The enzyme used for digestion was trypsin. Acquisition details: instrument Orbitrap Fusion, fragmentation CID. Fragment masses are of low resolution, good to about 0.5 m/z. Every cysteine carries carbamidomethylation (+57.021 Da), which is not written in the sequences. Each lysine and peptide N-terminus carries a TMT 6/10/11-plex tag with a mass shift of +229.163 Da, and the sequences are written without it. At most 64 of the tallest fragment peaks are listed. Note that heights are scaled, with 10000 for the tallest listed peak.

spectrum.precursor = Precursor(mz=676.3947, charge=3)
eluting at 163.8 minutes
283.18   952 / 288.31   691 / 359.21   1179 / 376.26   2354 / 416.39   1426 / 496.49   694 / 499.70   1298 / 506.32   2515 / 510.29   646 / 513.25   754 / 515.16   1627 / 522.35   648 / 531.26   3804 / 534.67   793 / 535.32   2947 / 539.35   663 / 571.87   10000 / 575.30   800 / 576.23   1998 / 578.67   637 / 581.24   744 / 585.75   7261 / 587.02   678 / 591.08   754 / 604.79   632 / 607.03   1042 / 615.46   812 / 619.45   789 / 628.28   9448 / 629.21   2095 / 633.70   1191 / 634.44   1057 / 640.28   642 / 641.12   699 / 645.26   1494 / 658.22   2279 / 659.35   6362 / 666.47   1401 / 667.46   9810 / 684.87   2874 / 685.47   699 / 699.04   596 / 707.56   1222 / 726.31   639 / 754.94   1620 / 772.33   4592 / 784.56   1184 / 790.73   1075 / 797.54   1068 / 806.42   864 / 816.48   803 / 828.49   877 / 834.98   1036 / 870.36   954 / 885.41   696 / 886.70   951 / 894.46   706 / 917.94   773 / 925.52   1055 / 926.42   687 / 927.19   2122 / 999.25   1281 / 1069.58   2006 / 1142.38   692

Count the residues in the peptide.
Peptide length = 18 residues.

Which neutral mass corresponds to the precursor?
Take the m/z, subtract 1.00728, multiply what remains by 3, and you get 2026.162 Da.

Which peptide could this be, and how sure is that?
ADIVAATSALLLQDGALR
Conf.: confident

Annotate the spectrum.
288.31 is y2; 359.21 is y3; 531.26 is y5; 659.35 is y6; 772.33 is y7; 885.41 is y8; 499.70 is y9++; 1069.58 is y10; 535.32 is y10++; 578.67 is y11++; 515.16 is b9++; 571.87 is b10++; 684.87 is b12++; 834.98 is b15++; 870.36 is b16++; 927.19 is b17++; 513.25 is y5-H2O; 506.32 is b9-H2O++; 619.45 is b11-H2O++; 416.39 is y4 or b2; 628.28 is b4 or b11++; 797.54 is b14-H2O++ or y16-H2O++; 806.42 is y16++ or b14++

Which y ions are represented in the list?
y2, y3, y5, y6, y7, y8, y9, y10 and y11.

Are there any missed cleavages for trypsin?
No, none.

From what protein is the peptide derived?
Regulator of MON1-CCZ1 complex N-terminal domain-containing protein (PAPYR_3464, A0ABQ8UPP9), residues 3537 to 3554.

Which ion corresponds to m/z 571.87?
Identity of m/z 571.87: b10++ - the first 10 residues (ADIVAATSAL), charge 2+.